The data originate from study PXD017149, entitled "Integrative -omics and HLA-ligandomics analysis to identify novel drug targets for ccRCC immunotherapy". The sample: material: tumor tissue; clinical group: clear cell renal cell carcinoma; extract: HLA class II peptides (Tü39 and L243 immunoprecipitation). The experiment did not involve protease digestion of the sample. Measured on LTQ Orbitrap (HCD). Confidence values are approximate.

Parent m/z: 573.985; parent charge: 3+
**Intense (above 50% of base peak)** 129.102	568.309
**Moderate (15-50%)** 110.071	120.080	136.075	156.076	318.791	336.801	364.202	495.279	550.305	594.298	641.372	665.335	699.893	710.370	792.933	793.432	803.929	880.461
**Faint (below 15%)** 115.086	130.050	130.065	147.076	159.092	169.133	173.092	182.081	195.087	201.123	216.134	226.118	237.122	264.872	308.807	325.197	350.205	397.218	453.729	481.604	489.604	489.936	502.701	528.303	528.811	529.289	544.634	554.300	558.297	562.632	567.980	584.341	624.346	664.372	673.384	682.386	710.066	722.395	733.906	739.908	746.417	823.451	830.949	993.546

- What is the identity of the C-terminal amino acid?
  Residue: alanine (A).

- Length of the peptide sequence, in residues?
  14 residues in total.

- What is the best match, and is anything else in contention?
  RRVWELSKANSRFA (0.99)

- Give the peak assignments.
  237.122  y2
594.298  y5
665.335  y6
793.432  y7
397.218  y7(2+)
880.461  y8
993.546  y9
364.202  b5(2+)
528.303  b8(2+)
710.370  b5-NH3
823.451  b6-NH3
733.906  b12-NH3(2+)
567.980  parent-H2O(3+)
568.309  parent-NH3(3+)
120.080  imm. F
159.092  imm. W

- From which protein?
  Antithrombin-III (SERPINC1, P01008), residues 78 to 91.

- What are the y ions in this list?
  y2, y5, y6, y7, y8 and y9.